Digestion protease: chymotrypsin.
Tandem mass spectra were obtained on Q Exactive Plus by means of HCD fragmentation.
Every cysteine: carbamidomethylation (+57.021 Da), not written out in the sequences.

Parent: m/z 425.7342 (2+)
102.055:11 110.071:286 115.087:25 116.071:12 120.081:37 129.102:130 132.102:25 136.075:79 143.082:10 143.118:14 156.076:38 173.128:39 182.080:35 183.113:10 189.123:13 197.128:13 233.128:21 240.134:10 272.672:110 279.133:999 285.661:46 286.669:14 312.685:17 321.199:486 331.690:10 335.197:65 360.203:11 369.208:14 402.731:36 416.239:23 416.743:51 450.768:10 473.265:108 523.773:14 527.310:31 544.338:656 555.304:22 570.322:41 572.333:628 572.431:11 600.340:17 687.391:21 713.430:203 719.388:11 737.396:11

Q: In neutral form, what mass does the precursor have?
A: 849.454 Da, i.e. (m/z − 1.00728) × 2.

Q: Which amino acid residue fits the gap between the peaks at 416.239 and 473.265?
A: The gap comes to 57.026. The residue that fits is glycine (G), residue mass 57.021.

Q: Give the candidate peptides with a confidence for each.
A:
* RKMGVPY (confidence 95%)

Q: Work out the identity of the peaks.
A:
- 182.080: y1
- 279.133: y2
- 416.239: b3
- 473.265: b4
- 572.333: b5
- 286.669: b5++
- 335.197: b6++
- 555.304: b5-NH3
- 544.338: a5
- 197.128: VP internal
- 136.075: Imm-Y

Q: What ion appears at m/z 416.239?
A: m/z 416.239 is assigned as b3, that is, the first 3 residues (RKM), charge 1+.

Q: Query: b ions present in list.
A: b3, b4, b5 and b6.

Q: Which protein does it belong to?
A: Large ribosomal subunit protein eL8 (RPL7A, P62424), residues 175 to 181.

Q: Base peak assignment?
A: m/z: 279.133 | Ion: y2 | Description: the last 2 residues (PY), charge 1+